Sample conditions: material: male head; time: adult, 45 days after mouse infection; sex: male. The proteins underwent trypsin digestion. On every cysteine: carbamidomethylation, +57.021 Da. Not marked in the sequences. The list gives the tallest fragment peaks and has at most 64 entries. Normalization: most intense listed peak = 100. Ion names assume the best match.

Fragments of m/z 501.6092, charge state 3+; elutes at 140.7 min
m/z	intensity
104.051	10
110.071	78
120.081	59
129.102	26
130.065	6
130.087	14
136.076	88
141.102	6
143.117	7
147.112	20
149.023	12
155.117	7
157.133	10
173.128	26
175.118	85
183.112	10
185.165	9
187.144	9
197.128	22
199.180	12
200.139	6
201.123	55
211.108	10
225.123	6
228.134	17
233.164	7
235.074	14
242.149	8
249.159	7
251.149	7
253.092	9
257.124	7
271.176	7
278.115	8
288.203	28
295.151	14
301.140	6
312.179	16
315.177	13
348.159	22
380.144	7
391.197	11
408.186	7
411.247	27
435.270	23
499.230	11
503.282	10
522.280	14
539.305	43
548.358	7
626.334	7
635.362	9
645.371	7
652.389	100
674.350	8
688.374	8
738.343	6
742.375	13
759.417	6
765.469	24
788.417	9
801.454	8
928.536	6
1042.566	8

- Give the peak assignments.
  {"104.051": "immonium M", "110.071": "immonium H", "136.076": "immonium Y", "173.128": "int SL-CO", "175.118": "y1", "183.112": "int SL-H2O", "200.139": "int LN-CO", "201.123": "int SL", "228.134": "int LN", "235.074": "b2", "242.149": "int LQ", "278.115": "int NY", "295.151": "y2-NH3", "312.179": "y2", "348.159": "b3", "391.197": "int LNY", "411.247": "y3", "522.280": "y4-NH3", "539.305": "y4", "635.362": "y5-NH3", "652.389": "y5", "674.350": "b6-CH4SO", "738.343": "b6", "765.469": "y6", "928.536": "y7"}

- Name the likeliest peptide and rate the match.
  M[Oxidation]SLLNYILQVHR - 99%